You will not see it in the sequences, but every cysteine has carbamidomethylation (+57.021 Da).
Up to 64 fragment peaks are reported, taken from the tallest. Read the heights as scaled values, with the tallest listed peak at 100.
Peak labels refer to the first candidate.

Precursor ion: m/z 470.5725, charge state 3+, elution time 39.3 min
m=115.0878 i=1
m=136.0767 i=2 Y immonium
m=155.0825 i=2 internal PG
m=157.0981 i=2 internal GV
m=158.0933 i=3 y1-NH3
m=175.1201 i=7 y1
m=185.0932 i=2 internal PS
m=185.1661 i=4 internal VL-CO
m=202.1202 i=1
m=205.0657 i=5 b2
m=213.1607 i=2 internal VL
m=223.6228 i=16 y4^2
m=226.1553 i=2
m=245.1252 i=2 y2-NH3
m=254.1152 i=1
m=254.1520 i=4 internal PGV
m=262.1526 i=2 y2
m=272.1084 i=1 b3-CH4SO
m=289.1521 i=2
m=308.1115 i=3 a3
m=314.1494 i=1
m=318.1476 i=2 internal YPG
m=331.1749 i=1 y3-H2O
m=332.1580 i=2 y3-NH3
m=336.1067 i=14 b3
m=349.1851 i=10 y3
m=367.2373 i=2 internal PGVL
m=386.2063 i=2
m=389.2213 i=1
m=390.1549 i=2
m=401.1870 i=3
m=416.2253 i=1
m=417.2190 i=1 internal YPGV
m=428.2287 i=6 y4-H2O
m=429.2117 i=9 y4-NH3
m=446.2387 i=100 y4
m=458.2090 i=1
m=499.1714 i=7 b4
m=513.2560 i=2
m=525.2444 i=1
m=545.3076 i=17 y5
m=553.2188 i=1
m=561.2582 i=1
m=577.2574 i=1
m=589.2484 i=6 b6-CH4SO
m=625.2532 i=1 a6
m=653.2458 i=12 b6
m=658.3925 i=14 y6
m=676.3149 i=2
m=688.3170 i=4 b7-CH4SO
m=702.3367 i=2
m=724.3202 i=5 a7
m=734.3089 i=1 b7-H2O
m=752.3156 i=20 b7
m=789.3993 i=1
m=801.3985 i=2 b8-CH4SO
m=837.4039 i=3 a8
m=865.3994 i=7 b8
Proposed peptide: M(+15.99)GMYPGVLVPSSR
Chance of being right: 95%
Modified residues: oxidation on M1
Chemical formula: C61H100N16O18S2
Calculated monoisotopic mass: 1408.6843 Da
From protein: Arylsulfatase A (ARSA, P15289)
Measured neutral mass: 1408.696 Da

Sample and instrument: This one is from Homo sapiens. Proteins were subjected to digestion with trypsin. Acquired with HCD fragmentation.